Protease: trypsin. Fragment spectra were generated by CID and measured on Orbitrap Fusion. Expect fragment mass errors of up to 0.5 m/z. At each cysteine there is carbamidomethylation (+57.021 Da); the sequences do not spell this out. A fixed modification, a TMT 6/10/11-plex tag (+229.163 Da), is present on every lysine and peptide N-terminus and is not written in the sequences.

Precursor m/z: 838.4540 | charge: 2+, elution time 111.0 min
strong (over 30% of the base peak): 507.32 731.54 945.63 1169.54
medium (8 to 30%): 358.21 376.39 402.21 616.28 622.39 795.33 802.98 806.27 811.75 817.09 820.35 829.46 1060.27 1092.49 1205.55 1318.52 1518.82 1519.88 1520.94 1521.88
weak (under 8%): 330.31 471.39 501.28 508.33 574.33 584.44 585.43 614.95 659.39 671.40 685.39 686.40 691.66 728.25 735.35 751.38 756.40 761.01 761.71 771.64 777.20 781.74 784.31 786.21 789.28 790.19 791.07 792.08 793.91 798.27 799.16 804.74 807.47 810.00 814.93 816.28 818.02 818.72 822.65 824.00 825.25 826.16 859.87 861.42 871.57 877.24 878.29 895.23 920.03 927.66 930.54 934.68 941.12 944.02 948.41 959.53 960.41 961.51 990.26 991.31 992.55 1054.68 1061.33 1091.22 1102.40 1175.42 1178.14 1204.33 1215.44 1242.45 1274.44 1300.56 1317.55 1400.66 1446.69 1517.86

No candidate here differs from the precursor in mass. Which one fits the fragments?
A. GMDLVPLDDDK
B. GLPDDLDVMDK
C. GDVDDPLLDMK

Option C, GDVDDPLLDMK.

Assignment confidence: 99%
Peak identities: 358.21 [y1-H2O], 376.39 [y1], 402.21 [b2], 501.28 [b3], 507.32 [y2], 508.33 [y2 13C], 616.28 [b4], 622.39 [y3], 731.54 [b5], 735.35 [y4], 829.46 [precursor-H2O++], 945.63 [y6], 1054.68 [b8], 1169.54 [b9], 1300.56 [b10]